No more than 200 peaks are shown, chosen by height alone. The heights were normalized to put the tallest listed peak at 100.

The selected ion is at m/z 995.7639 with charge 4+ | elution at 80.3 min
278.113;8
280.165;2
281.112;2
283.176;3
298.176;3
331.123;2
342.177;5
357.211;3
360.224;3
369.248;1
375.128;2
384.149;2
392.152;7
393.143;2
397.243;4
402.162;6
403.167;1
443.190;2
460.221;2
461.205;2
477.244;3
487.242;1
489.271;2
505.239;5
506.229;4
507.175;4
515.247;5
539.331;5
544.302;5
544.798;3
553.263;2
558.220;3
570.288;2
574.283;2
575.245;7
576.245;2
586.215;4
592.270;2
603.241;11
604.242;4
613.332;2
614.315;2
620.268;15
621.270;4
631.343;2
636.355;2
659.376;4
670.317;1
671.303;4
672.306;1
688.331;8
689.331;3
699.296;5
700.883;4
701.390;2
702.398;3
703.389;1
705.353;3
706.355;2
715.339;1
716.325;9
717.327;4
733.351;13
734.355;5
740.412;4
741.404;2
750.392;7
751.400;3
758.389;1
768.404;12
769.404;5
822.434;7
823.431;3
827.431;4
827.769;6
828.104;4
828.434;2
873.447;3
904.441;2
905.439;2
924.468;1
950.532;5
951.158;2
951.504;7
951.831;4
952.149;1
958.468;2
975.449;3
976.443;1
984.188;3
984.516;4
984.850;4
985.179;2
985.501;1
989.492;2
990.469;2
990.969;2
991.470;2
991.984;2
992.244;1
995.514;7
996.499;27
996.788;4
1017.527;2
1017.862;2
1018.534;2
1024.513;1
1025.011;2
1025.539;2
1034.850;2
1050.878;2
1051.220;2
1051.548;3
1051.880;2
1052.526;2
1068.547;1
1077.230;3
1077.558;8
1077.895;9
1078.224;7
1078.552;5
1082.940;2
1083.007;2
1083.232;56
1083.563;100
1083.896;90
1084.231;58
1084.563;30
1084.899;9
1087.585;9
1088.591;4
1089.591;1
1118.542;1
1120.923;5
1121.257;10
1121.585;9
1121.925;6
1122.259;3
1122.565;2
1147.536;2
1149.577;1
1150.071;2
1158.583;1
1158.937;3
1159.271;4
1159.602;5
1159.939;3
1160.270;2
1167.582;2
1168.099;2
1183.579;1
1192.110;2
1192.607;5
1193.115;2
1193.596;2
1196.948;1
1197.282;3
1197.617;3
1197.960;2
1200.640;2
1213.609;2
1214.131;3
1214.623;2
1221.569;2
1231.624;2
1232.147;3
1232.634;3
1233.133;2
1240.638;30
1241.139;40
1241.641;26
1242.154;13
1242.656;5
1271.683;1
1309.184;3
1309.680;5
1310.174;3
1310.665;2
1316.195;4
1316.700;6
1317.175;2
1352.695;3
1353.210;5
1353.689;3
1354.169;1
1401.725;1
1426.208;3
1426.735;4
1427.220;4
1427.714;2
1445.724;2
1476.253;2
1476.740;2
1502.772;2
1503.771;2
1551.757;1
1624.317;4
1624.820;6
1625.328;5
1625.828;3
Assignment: LDYNNIPTVVFSHPPIGTVGLTEDEAIHKYGIENVK
Est. probability: 99%
Modified residues: none | Elemental formula: C181H279N45O56 | Explained intensity: 63% | Cleavages seen: 21 of 35 | From protein: Glutathione reductase, mitochondrial (GSR, P00390) | Species: Homo sapiens | Neutral mass: 3979.026 Da | Order not fixed by the main ion series: L1-Y3, T8-V9, P15-L21, T22-E23, A26-I27, G31-I32, N34-K36
Annotated peaks: y30(3+) 13C 1083.563 | y30(3+) 13C2 1083.896 | y30(3+) 13C3 1084.231 | y30(3+) 1083.232 | y23(2+) 13C 1241.139 | y23(2+) 1240.638 | y23(2+) 13C2 1241.641 | b5 620.268 | b6 733.351 | b5-NH3 603.241 | y31(3+) 13C 1121.257 | y9 1087.585 | b6-NH3 716.325 | y31(3+) 13C2 1121.585 | internal-YN 278.113 | y7 822.434 | y23(3+) 13C 827.769 | y31(3+) 13C3 1121.925 | y9(2+) 544.302 | y8 950.532 | b6 13C 734.355 | y31(3+) 1120.923 | y32(3+) 13C2 1159.602 | y22(2+) 13C 1192.607 | y24(2+) 13C 1309.680 | internal-YNNI 505.239 | internal-NNI 342.177 | y27(3+) 13C 984.516 | b5 13C 621.270 | internal-PTVV 397.243 | y23(3+) 13C2 828.104 | y6 659.376 | b4 506.229 | y9 13C 1088.591 | y23(3+) 827.431 | b6-NH3 13C 717.327 | y32(3+) 13C 1159.271 | y12(2+) 700.883 | b5-NH3 13C 604.242 | y27(3+) 13C2 984.850 | y15(2+) 873.447 | y33(3+) 13C2 1197.617 | y27(3+) 984.188 | internal-PTV 298.176 | y33(3+) 13C 1197.282 | a6 705.353 | y24(2+) 1309.184 | y29(3+) 13C2 1051.548 | y7 13C 823.431 | y24(2+) 13C2 1310.174 | y32(3+) 13C3 1159.939 | y26(2+) 1426.208 | y3 360.224 | y25(2+) 1352.695 | y32(3+) 1158.937 | y23-NH3(2+) 1232.147 | y12(2+) 13C 701.390 | y22(2+) 13C2 1193.115 | y23(3+) 13C3 828.434 | y4 489.271 | internal-PTVVFS 631.343 | internal-PTV-H2O 280.165 | y22(2+) 1192.110 | a5 592.270 | y27(3+) 13C3 985.179 | y26(3+) 951.158 | y29(3+) 13C 1051.220 | y29(3+) 1050.878 | internal-DYN 393.143 | y23-H2O(2+) 1231.624 | y29(3+) 13C3 1051.880 | y33(3+) 13C3 1197.960 | y11(2+) 636.355 | y24(2+) 13C3 1310.665 | b19-NH3(2+) 13C 1025.011 | a6 13C 706.355 | b20-H2O(2+) 1052.526 | y33(3+) 1196.948 | y13(2+) 758.389 | y9 13C2 1089.591 | b19-NH3(2+) 1024.513 | b17-NH3(2+) 924.468 | b6-H2O 715.339

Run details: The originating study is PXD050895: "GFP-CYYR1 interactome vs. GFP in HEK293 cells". The sample is from Homo sapiens. Digestion: trypsin. Spectra from Q Exactive HF-X, fragmentation method HCD.